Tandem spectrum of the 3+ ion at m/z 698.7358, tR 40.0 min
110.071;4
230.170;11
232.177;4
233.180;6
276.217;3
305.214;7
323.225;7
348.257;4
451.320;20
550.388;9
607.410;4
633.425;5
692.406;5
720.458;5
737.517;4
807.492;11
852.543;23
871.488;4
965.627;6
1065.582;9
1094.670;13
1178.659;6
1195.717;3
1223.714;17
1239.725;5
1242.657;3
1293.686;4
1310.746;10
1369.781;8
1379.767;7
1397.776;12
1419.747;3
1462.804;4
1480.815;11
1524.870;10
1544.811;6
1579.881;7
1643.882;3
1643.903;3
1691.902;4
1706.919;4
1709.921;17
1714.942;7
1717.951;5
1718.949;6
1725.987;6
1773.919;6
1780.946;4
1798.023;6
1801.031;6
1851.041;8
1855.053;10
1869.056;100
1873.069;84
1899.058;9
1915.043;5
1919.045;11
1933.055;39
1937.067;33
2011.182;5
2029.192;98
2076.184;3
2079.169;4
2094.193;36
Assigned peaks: 305.214 -> tag ion | 451.320 -> y1 | 550.388 -> y2 | 633.425 -> y3-CH4SO | 720.458 -> y4-CH4SO | 737.517 -> b1 | 807.492 -> y5-CH4SO | 852.543 -> b2 | 871.488 -> y5 | 965.627 -> b3 | 1065.582 -> y7-CH4SO | 1094.670 -> b4 | 1178.659 -> y8-CH4SO | 1195.717 -> a5 | 1223.714 -> b5 | 1242.657 -> y8 | 1293.686 -> y9-CH4SO | 1310.746 -> b6 | 1369.781 -> a7 | 1379.767 -> b7-H2O | 1397.776 -> b7 | 1480.815 -> b8-CH4SO | 1544.811 -> b8 | 1579.881 -> b9-CH4SO | 1643.882 -> b9 | 2094.193 -> precursor
ID: [+304.2071]-K[+304.2071]DIEESSM[+15.9949]VK[+304.2071] (very high, 99%)
Theoretical neutral mass: 2093.1860 Da
Mass error: -0.2 ppm
Share of listed intensity explained: 31%
Bonds covered: 9 of 9
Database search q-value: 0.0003
From protein: Neurofilament medium polypeptide (Nefm, P12839)
Species: Rattus norvegicus
Measured neutral mass: 2093.186 Da

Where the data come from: Species of origin: Rattus norvegicus. Conditions of this sample: material: hippocampus; time: aged (70 weeks old at start); tmt mix: ethanol gavage and water gavage rats; fraction: 2. The digesting enzyme was trypsin. Source instrument: Q Exactive HF.